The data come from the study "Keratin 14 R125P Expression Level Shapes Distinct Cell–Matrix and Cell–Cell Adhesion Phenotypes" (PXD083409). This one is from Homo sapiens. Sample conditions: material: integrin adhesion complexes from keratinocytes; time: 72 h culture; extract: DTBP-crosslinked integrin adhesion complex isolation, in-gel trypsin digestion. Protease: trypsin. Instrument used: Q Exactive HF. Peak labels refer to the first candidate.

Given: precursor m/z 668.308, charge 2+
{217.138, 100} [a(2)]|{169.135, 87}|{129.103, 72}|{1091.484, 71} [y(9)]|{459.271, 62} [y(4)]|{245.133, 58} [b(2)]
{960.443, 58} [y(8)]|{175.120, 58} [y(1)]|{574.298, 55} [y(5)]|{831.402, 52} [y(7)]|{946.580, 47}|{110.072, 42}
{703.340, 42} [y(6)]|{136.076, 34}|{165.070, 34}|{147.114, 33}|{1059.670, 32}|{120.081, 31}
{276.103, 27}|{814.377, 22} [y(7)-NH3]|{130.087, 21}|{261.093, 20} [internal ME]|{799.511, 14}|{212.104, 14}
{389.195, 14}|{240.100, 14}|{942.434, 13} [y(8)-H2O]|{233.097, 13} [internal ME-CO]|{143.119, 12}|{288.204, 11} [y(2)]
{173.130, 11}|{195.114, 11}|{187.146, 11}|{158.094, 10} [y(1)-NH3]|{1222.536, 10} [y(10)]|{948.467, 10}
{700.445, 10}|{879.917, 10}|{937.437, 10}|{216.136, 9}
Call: LMMEQEN[+0.9840]GNLR - 0.99
Chemical formula: C53H90N16O20S2 | Explained intensity: 52% | Bond coverage: 9 of 10 | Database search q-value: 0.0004 | Source protein: Collagen alpha-1(XVII) chain (COL17A1, Q9UMD9) | Position in protein: 556-566 | Organism: Homo sapiens | Measured neutral mass: 1334.601 Da